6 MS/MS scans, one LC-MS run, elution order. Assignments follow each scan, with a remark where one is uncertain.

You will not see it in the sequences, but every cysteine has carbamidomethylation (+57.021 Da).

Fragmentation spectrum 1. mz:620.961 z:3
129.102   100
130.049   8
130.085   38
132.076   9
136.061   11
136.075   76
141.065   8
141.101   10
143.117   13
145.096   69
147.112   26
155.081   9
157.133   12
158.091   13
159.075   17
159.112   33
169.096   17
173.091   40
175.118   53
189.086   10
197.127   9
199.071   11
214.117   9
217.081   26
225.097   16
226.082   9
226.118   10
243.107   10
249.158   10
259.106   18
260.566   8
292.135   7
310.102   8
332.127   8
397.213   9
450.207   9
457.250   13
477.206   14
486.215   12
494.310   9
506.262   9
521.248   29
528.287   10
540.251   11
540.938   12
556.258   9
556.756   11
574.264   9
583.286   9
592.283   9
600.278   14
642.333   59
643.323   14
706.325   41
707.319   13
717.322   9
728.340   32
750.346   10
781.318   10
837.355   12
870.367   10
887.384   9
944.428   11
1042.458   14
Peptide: no reliable match

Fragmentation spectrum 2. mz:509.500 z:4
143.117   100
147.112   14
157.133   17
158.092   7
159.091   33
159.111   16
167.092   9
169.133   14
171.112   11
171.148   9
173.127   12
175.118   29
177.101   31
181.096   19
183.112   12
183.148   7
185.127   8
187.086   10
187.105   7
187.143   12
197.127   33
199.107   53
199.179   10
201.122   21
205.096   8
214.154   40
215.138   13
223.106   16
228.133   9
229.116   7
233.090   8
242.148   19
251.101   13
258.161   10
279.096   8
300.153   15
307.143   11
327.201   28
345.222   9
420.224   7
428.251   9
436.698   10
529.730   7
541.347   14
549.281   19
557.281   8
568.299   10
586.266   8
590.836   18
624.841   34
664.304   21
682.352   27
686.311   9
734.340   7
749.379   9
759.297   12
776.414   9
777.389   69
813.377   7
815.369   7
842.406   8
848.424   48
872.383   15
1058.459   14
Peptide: no confident match

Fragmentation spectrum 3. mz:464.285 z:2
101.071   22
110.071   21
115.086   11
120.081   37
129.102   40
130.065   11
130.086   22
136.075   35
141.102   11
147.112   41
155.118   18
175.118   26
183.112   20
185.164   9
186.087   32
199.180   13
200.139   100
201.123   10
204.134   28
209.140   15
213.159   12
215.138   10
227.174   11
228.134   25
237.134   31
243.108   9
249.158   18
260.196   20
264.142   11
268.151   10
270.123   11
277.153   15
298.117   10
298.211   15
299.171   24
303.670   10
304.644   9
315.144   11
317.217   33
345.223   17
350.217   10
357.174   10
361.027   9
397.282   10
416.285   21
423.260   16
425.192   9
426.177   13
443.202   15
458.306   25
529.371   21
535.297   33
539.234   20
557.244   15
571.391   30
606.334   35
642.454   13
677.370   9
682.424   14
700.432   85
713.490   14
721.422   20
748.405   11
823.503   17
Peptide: NIEILGLR - 70%; NLEIIGIR - 5%
The I/L forms fit the peaks equally well.
Peaks accounted for, assuming the first: 175.118 (y(1)); 345.223 (y(3)); 458.306 (y(4)); 571.391 (y(5)); 700.432 (y(6)); 228.134 (b(2)); 357.174 (b(3)); 682.424 (y(6)-H2O); 200.139 (a(2)); 397.282 (internal ILGL)
Probably co-isolated: QWQNIGQIYIK (3+), giving 147.112 (y(1)); 260.196 (y(2)); 315.144 (b(2)); 423.260 (y(3)); 443.202 (b(3)); 557.244 (b(4)); 721.422 (y(6))

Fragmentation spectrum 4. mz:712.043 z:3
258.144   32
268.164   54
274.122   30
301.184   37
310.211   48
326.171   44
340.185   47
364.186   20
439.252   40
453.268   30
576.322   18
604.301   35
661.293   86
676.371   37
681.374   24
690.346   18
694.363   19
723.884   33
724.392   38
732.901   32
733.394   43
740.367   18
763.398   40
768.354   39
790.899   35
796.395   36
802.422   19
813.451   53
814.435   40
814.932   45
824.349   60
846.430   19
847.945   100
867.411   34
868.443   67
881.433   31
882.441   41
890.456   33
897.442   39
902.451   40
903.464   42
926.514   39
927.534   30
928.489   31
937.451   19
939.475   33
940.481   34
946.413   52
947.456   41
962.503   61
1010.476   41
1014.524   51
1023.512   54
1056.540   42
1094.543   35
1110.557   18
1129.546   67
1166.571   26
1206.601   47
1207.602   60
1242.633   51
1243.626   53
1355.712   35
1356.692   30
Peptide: none found
Seems to contain ions of: TNDKAGLIIPVEISVYEDR (3+), giving 768.354 (y(6)); 813.451 (b(8)); 881.433 (y(7)); 1010.476 (y(8)); 1206.601 (y(10))

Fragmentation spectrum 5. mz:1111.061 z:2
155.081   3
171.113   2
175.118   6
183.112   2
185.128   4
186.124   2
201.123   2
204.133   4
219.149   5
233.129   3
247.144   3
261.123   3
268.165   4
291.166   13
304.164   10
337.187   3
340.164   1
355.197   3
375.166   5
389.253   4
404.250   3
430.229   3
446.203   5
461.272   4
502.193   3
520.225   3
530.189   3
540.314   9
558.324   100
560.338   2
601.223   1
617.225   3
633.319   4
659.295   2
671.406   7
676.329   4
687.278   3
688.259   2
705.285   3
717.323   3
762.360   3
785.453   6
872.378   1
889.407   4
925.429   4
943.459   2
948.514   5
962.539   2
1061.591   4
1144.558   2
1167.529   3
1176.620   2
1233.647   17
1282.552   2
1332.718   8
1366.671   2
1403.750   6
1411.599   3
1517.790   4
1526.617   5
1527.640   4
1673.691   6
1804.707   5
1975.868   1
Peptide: no reliable match

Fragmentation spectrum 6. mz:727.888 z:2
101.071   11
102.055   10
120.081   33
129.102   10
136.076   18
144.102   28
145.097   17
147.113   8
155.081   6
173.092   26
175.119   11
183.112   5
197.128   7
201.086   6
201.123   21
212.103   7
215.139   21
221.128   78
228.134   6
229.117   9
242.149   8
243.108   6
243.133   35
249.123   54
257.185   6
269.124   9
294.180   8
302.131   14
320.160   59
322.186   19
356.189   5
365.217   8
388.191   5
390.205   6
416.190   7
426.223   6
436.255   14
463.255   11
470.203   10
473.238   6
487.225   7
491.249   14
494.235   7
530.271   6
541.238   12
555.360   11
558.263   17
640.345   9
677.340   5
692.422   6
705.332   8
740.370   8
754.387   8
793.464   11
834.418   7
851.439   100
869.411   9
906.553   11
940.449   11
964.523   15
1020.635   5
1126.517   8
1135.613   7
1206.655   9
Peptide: none found

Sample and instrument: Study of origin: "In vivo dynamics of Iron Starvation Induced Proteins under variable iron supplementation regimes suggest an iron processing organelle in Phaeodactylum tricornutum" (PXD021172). The sample under study is from Phaeodactylum tricornutum. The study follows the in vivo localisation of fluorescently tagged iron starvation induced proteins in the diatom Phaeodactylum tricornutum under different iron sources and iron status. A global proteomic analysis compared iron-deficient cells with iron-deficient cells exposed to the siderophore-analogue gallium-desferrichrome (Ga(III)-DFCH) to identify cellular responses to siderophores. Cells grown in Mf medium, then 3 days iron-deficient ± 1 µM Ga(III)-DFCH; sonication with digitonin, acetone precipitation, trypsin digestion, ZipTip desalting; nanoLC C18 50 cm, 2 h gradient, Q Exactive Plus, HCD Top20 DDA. Conditions of this sample: material: cells. Protease for the digest: trypsin. Mass spectrometer used: Q Exactive Plus.